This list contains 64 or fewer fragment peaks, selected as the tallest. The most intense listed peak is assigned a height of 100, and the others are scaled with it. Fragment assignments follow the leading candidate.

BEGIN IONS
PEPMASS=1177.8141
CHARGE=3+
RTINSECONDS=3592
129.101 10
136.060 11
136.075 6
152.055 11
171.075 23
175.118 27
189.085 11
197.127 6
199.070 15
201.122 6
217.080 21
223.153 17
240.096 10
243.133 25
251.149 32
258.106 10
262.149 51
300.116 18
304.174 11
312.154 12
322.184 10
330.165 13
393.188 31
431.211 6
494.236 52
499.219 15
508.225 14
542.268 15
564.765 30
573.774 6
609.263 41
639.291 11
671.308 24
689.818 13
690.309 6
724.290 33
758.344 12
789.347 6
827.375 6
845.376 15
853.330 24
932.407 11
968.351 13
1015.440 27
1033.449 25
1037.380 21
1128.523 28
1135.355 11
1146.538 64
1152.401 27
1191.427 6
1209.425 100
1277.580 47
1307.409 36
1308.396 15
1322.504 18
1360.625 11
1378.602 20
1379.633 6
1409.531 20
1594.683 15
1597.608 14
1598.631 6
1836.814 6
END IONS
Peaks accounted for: 1209.425 -> y11-H3PO4; 1146.538 -> b11; 494.236 -> y4; 262.149 -> y2; 1277.580 -> b12; 609.263 -> y5; 1307.409 -> y11; 724.290 -> y6; 251.149 -> b2; 393.188 -> y3; 564.765 -> b11-H2O++; 1128.523 -> b11-H2O; 1015.440 -> b10-H2O; 175.118 -> y1; 1152.401 -> y10-H3PO4; 1033.449 -> b10; 243.133 -> internal EL; 853.330 -> y7; 671.308 -> b6; 171.075 -> internal ST-H2O; 1037.380 -> y9-H3PO4; 217.080 -> internal ES; 1409.531 -> y13-H3PO4; 1378.602 -> b13; 1322.504 -> y12-H3PO4; 223.153 -> a2; 542.268 -> b5; 1594.683 -> b15; 845.376 -> b8; 199.070 -> internal ES-H2O; 508.225 -> b10-H2O++; 1597.608 -> y15-H3PO4; 968.351 -> y8; 330.165 -> internal SEL; 689.818 -> b13++; 312.154 -> internal SEL-H2O; 758.344 -> b7; 1135.355 -> y9; 189.085 -> internal ST; 304.174 -> b3-H2O; 639.291 -> b12++; 1360.625 -> b13-H2O; 932.407 -> b9; 322.184 -> b3; 827.375 -> b8-H2O; 201.122 -> internal SL; 1836.814 -> b17; 573.774 -> b11++; 136.075 -> imm. Y; 431.211 -> internal TSEL
Peptide: HLAGYESSSTLMTSELESTSLGDS(+79.97)DEDDTMSR (99%)
Modifications: phosphorylation on S24 | Calculated mass: 3530.4226 Da | Precursor mass error: -0.6 ppm | Cleavages seen: 23 of 31 | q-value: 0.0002 | Protein: Segment polarity protein dishevelled homolog DVL-2 (Dvl2, Q60838) | Location: 188-219 | Order not fixed by the main ion series: H1-L2, G4-Y5, S14-E15, L16-E17, S18-L21, G22-D23

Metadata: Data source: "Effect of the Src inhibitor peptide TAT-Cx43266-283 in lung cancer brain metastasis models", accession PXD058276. Sample species: Mus musculus. Sample conditions: extract: phosphopeptides (titanium dioxide enrichment). The protein sample was treated with trypsin for digestion. MS/MS acquired on Q Exactive.